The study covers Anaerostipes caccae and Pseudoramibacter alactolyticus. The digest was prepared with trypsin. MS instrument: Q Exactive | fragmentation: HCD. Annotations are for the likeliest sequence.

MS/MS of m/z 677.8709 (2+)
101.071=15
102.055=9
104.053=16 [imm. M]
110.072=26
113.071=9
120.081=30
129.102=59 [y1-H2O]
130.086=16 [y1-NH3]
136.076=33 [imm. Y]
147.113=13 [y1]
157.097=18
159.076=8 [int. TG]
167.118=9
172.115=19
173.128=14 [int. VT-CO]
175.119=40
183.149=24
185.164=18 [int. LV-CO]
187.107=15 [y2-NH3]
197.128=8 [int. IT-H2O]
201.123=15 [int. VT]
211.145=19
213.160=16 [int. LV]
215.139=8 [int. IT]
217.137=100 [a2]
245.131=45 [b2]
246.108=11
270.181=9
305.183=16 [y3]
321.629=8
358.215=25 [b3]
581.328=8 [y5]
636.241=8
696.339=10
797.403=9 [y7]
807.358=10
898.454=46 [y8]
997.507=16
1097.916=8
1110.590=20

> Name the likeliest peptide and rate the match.
MILVTTDYITGK
Probability correct: 0.99

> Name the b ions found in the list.
b2 and b3.

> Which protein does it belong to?
UPF0145 protein HMP0721_2405 (HMP0721_2405, E6MK69, Pseudoramibacter alactolyticus), residues 1 to 12.

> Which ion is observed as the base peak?
The peak at m/z 217.137 is assigned to a2, which represents the first 2 residues (MI), charge 1+, minus CO.

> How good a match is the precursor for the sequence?
Calculated m/z: 677.8680; error: +4.3 ppm.